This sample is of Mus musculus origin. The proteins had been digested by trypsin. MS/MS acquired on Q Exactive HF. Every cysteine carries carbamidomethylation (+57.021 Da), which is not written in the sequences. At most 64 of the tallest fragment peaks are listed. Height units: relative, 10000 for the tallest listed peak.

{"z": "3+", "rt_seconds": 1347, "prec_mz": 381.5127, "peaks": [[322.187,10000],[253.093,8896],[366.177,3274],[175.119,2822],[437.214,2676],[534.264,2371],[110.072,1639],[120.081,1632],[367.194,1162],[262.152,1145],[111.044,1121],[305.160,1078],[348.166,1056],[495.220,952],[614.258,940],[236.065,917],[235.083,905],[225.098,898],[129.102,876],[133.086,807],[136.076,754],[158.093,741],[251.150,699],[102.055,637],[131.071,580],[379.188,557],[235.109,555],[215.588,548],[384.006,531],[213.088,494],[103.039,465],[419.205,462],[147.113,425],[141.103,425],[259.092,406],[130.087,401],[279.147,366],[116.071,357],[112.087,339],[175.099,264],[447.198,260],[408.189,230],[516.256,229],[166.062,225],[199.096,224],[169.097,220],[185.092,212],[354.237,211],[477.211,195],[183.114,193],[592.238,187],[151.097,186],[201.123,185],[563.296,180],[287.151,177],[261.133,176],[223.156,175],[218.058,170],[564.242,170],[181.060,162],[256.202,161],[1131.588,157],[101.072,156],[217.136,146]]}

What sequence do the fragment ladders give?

For precursor m/z 381.5127 and charge 3+: neutral mass 1141.516 Da.

y ions, from the C-terminus, starting at water plus a proton (19.018):
y1 175.119: +156.101 = R
y2 322.187: +147.068 = F
y3 437.214: +115.027 = D
y4 534.264: +97.050 = P
The gap from the last y ion to the whole peptide (MH+) is 608.26, which corresponds to a gap, left open

b fragments, read from the N-terminus, starting with one proton (1.007):
b2 253.093: +252.086 = a gap that may be D + H (this step gives no order)
b3 366.177: +113.084 = L/I
b4 495.220: +129.043 = E

b 495.220 plus y 534.264 differs from the neutral mass plus two protons by 114.05 = N

Reading, N- to C-terminus: [gap 252.086]LENPDFR (unresolved stretches are given as masses). I and L are not distinguished.

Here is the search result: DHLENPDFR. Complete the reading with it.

252.086: DH, 252.086 by calculation
Total: 1141.515 Da calculated, 1141.516 Da from the precursor.

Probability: 0.99
What each peak is: imm E (102.055); imm H (110.072); imm R-NH3 (112.087); imm F (120.081); y1-NH3 (158.093); y1 (175.119); int PD-CO (185.092); int PD (213.088); int HL-CO (223.156); a2 (225.098); b2-H2O (235.083); int HL (251.150); b2 (253.093); y2-NH3 (305.160); y2 (322.187); b3-H2O (348.166); b3 (366.177); y3-H2O (419.205); y3 (437.214); b4-H2O (477.211); b4 (495.220); y4-H2O (516.256); y4 (534.264); b5-NH3 (592.238)